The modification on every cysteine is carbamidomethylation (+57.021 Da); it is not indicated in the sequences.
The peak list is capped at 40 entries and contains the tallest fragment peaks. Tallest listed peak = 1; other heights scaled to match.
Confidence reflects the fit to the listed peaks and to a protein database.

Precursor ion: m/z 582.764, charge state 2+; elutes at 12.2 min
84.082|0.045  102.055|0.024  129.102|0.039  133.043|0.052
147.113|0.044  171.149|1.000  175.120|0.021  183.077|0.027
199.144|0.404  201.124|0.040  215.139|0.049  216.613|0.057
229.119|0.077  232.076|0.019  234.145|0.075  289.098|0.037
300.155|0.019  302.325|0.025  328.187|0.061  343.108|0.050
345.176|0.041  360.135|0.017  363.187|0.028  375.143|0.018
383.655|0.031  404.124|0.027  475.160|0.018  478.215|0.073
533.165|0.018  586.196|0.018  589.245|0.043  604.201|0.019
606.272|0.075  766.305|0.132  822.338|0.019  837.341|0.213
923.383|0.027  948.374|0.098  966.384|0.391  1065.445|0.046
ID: VVEACQDESK
ID confidence: 99%
PTMs: only the fixed ones
Chemical formula: C46H77N13O20S
Monoisotopic mass: 1163.5129 Da
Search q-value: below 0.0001
Protein match: Annexin family protein/ alpha-14 giardin (QR46_1529, A0A132NWP7)
Neutral mass: 1163.513 Da
Residues whose order the peaks leave open: none
What each peak is:
84.082|0.045(imm(K-NH3))  102.055|0.024(imm(E))  129.102|0.039(y1-H2O)  133.043|0.052(imm(C(cam)))
147.113|0.044(y1)  171.149|1.000(a2)  175.120|0.021(unknown)  183.077|0.027(unknown)
199.144|0.404(b2)  201.124|0.040(VE-CO internal)  215.139|0.049(unknown)  216.613|0.057(unknown)
229.119|0.077(VE internal)  232.076|0.019(AC internal)  234.145|0.075(y2)  289.098|0.037(CQ internal)
300.155|0.019(VEA internal)  302.325|0.025(unknown)  328.187|0.061(b3)  343.108|0.050(unknown)
345.176|0.041(y3-H2O)  360.135|0.017(ACQ internal)  363.187|0.028(y3)  375.143|0.018(y6-NH3^2)
383.655|0.031(y6^2)  404.124|0.027(CQD internal)  475.160|0.018(ACQD internal)  478.215|0.073(y4)
533.165|0.018(CQDE internal)  586.196|0.018(unknown)  589.245|0.043(y5-NH3)  604.201|0.019(unknown)
606.272|0.075(y5)  766.305|0.132(y6)  822.338|0.019(unknown)  837.341|0.213(y7)
923.383|0.027(unknown)  948.374|0.098(y8-H2O)  966.384|0.391(y8)  1065.445|0.046(y9)

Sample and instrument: The biological material was derived from Giardia duodenalis assemblage B. enzyme=trypsin. Fragmentation was carried out by HCD, with Q Exactive HF as the instrument.